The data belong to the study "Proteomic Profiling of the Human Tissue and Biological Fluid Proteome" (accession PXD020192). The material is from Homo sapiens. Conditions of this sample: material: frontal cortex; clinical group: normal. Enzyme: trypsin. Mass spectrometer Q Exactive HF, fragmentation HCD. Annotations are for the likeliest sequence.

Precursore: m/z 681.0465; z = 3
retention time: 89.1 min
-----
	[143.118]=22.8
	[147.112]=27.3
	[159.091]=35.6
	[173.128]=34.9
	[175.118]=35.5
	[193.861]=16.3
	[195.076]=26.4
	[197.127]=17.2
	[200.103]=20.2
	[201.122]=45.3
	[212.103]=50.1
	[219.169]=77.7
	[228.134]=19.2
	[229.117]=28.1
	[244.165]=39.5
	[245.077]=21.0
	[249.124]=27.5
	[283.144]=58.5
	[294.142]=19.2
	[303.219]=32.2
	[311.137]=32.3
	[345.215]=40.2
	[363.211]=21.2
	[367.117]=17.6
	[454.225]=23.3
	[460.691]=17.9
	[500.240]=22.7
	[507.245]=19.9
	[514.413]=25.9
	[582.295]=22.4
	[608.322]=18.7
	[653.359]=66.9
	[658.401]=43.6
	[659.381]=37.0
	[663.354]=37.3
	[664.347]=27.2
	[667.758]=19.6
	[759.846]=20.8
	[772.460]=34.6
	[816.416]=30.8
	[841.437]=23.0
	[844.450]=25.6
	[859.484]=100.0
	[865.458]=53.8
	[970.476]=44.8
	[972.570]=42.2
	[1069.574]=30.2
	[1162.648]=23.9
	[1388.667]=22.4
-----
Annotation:
y8	859.48
b8	970.48
y9	972.57
y3	345.22
y2	244.17
y6	659.38
y7	772.46
y1	147.11
b7	841.44
b4	500.24
Top candidate: (+57.02)-AKNEILDEVISLSQVTPK
P(correct): 0.50
Runners-up: AK(+57.02)NEILDEVISLSQVTPK - 0.15; AKNE(+57.02)ILDEVISLSQVTPK - 0.05
The peaks do not settle the modification site.